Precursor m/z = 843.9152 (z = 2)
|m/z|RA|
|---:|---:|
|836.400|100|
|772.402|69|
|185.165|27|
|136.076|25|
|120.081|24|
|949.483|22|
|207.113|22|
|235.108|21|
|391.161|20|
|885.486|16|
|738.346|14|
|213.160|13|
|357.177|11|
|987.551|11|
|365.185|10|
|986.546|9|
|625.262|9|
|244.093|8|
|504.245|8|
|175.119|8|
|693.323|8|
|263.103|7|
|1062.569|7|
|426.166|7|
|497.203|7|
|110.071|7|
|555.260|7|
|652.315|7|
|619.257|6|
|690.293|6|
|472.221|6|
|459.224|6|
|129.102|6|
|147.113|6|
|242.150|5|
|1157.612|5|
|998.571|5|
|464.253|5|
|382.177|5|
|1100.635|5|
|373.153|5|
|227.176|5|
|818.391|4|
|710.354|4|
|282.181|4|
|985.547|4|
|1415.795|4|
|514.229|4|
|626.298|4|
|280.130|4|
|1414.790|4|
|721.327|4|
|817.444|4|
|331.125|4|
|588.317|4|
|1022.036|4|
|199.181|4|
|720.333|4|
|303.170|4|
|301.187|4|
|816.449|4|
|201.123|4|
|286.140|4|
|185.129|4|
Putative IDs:
#1 AYFDQLIPSGMVM(+15.99)AK [0.99]
Mods: oxidation on M13
Formula: C76H119N17O22S2
Theoretical neutral mass: 1685.8157 Da
Error: +0.1 ppm
Matched intensity: 74%
Source protein: 2-hydroxyacyl-CoA dehydratase (GQ588_12615, A0A857DJ96)
Organism: Dehalobacter restrictus
Measured neutral mass: 1685.816 Da
Termini: one end was not made by the enzyme
Residues the ladder does not order: A1-Y2, P8-S9, G10-M11, M13-A14
Peak labels:
  147.11 y1
  365.19 y3
  464.25 y4
  652.32 y6
  836.40 y8
  949.48 y9
  1062.57 y10
  235.11 b2
  382.18 b3
  497.20 b4
  625.26 b5
  738.35 b6
  129.10 y1-H2O
  201.12 y2-NH3
  301.19 y3-CH4SO
  588.32 y6-CH4SO
  772.40 y8-CH4SO
  818.39 y8-H2O
  885.49 y9-CH4SO
  998.57 y10-CH4SO
  720.33 b6-H2O
  207.11 a2
  710.35 a6
  199.18 internal-LI-CO
  227.18 internal-LI
  242.15 internal-QL
  244.09 internal-DQ
  263.10 internal-FD
  357.18 internal-DQL
  373.15 internal-PSGM
  391.16 internal-FDQ
  426.17 internal-YFD
  472.22 internal-PSGMV
  504.25 internal-FDQL
  619.26 internal-PSGMVM(+15.99)
  120.08 imm(F)
  136.08 imm(Y)

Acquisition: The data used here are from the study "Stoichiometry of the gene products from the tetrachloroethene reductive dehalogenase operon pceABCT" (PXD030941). Organism(s): Dehalobacter restrictus. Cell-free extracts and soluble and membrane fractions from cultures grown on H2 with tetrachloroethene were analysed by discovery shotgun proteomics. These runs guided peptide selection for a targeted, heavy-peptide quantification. Digestion enzyme: trypsin. The mass spectrometer used was Orbitrap Exploris 480, with HCD as the fragmentation method.